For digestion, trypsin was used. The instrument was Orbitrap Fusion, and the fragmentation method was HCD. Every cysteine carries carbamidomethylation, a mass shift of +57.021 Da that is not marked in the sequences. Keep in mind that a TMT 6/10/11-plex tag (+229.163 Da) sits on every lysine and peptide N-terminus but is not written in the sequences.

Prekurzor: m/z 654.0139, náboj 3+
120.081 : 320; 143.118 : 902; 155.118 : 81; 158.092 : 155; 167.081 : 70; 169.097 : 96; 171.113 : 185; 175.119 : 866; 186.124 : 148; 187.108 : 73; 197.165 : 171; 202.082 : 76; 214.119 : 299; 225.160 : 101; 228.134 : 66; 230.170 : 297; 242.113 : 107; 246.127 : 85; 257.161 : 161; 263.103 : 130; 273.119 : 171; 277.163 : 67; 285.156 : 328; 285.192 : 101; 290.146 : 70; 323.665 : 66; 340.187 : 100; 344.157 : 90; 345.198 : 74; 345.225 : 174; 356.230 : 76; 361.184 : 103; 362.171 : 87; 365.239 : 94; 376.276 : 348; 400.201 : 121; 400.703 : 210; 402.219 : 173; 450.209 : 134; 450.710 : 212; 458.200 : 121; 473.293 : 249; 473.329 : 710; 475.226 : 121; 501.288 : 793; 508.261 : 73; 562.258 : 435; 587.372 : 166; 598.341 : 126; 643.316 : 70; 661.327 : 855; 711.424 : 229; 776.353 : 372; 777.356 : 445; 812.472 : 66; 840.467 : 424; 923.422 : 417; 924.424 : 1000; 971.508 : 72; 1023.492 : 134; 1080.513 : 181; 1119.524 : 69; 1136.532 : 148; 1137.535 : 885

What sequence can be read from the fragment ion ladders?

Precursor record: m/z 654.0139 | charge 3+ | neutral mass 1959.020 Da.

Reading from the C-terminal end, the y series starts at water plus a proton (19.018):
y1 376.276: +357.258 = K(+229.16)
y2 473.329: +97.053 = P
y3 587.372: +114.043 = N
From the final y ion to the full peptide (MH+): 1372.66 = a gap, left open

b fragments, read from the N-terminus, starting with one proton (1.007):
b1 345.198: +344.191 = D with the terminal +229.16
b2 402.219: +57.021 = G
b3 501.288: +99.069 = V
b4 598.341: +97.053 = P
b5 711.424: +113.083 = L/I
b6 840.467: +129.043 = E
b7 971.508: +131.041 = M

From b 971.508, y 587.372 and the neutral mass: 402.15 = a gap, left open

Result: DGVPLEM[402.15 Da]NPK, incomplete where a mass is shown. Each L may be isoleucine.

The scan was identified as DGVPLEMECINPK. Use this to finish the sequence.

The gap of 402.15 is EC(cam)I, calculated 402.157.
Peptide mass: 1959.021 Da (calculated).

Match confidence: 99%
Peak labels:
whole tag: 230.170
PLE internal: 340.187
b1: 345.198
y1: 376.276
b2: 402.219
a3: 473.293
y2: 473.329
b3: 501.288
y3: 587.372
b4: 598.341
b5: 711.424
a6: 812.472
b6: 840.467
b7: 971.508